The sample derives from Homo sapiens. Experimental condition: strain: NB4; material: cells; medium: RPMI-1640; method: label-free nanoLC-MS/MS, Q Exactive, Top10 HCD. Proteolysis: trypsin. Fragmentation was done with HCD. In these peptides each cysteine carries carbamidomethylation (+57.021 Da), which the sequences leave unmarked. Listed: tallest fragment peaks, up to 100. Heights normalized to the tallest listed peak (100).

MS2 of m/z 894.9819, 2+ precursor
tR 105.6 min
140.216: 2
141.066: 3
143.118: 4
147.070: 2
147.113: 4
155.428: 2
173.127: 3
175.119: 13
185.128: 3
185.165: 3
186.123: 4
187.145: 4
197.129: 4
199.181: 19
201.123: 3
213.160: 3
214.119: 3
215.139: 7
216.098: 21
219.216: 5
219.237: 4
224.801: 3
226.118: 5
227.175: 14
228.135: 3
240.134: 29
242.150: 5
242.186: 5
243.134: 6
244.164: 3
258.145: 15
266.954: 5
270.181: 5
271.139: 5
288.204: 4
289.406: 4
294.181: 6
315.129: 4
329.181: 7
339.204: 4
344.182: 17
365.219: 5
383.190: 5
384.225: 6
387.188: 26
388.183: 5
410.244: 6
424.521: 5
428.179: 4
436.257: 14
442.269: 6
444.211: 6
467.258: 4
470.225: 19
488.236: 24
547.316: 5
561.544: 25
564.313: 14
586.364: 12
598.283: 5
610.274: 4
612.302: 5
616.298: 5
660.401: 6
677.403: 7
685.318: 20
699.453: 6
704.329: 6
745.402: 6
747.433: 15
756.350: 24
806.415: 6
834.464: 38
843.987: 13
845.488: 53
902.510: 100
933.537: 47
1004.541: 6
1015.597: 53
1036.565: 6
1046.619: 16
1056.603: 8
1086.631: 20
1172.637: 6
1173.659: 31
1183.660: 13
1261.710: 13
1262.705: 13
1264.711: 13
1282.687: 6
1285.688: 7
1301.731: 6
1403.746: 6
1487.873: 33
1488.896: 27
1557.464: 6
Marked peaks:
mz,ion
147.113,y1
185.128,internal-AL
215.139,internal-LE-CO
216.098,internal-QS
226.118,internal-GPA
240.134,b2-H2O
242.150,internal-LQ
243.134,internal-LE
258.145,b2
271.139,internal-QAA
294.181,y2
329.181,internal-SALG
339.204,internal-ALGP
344.182,internal-LET
365.219,y3
384.225,internal-ALQA
387.188,b3
388.183,internal-TQSA
410.244,internal-PALQ
436.257,y4
470.225,b4-H2O
488.236,b4
564.313,y5
598.283,b5-H2O
616.298,b5
677.403,y6
685.318,b6-H2O
756.350,b7-H2O
845.488,y8
902.510,y9
1015.597,y10
1086.631,y11
1173.659,y12
1301.731,y13
Assignment: [Carbamyl]-TLETQSALGPALQAAFK
Est. probability: 99%
Modifications: carbamylation on the N-terminus
Calculated monoisotopic mass: 1787.9418 Da
Precursor error: +4.2 ppm
Protein match: Protein transport protein Sec24A (SEC24A, O95486)
Protein positions: 609-625
Taxon: Homo sapiens
Stretches of unproven order: T1-L2, P10-A11